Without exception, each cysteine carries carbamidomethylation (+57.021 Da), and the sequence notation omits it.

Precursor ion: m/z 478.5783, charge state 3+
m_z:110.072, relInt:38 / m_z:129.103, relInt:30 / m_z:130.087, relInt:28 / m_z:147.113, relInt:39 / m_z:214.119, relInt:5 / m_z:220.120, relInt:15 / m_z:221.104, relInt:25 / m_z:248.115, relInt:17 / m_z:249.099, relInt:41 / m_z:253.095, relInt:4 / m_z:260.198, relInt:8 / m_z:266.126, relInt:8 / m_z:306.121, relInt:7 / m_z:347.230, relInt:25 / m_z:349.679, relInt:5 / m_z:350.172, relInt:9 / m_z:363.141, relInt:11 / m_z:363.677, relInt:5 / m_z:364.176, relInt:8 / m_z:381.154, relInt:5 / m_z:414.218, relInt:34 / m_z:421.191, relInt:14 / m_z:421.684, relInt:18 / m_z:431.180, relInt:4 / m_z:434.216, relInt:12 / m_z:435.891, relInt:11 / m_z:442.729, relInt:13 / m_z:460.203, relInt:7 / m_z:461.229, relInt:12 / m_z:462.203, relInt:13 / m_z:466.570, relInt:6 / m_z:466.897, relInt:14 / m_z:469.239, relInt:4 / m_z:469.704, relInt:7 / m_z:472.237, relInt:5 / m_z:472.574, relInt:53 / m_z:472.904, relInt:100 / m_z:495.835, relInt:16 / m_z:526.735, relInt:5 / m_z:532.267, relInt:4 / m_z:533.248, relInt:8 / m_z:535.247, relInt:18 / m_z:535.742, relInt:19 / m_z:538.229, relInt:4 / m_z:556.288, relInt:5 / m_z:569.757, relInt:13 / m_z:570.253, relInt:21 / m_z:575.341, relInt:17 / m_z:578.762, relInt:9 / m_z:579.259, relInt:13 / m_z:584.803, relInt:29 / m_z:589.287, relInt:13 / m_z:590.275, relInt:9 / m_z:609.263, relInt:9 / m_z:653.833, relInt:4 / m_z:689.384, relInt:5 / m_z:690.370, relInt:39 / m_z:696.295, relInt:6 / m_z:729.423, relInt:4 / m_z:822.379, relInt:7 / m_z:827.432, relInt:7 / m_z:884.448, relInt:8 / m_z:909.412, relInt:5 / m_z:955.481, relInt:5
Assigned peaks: 110.07 is imm. H, 129.10 is y1-H2O, 130.09 is y1-NH3, 147.11 is y1, 214.12 is internal GGV, 248.12 is b2-H2O, 249.10 is b2-NH3, 253.10 is internal HD, 260.20 is y2, 266.13 is b2, 306.12 is b3-NH3, 347.23 is y3, 363.14 is b4-NH3, 363.68 is b8-H2O++, 381.15 is internal AGHD, 414.22 is y7++, 421.19 is b9-H2O++, 421.68 is b9-NH3++, 431.18 is internal DLN[Deamidated]S, 434.22 is y8-NH3++, 435.89 is y13+++, 442.73 is y8++, 461.23 is b5-H2O, 469.24 is y9-H2O++, 472.57 is precursor-H2O+++, 472.90 is precursor-NH3+++, 532.27 is b6-H2O, 533.25 is b6-NH3, 535.25 is b11-H2O++, 535.74 is b11-NH3++, 556.29 is y11++, 575.34 is y5, 578.76 is b12-H2O++, 579.26 is b12-NH3++, 584.80 is y12++, 589.29 is b7-H2O, 590.28 is b7-NH3, 690.37 is y6, 827.43 is y7, 884.45 is y8, 955.48 is y9
Peptide: QHGGVAGHDLN[Deamidated]SLK
Confidence: very high, 99%
Other contenders: none close
PTMs: deamidation on N11
Share of listed intensity explained: 78%
Backbone bonds with an ion: 11 of 13
Taxon: Homo sapiens
Observed mass: 1432.713 Da

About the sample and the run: The specimen is from Homo sapiens. The peptides come from proteins digested with trypsin. The peptide ions were fragmented by HCD.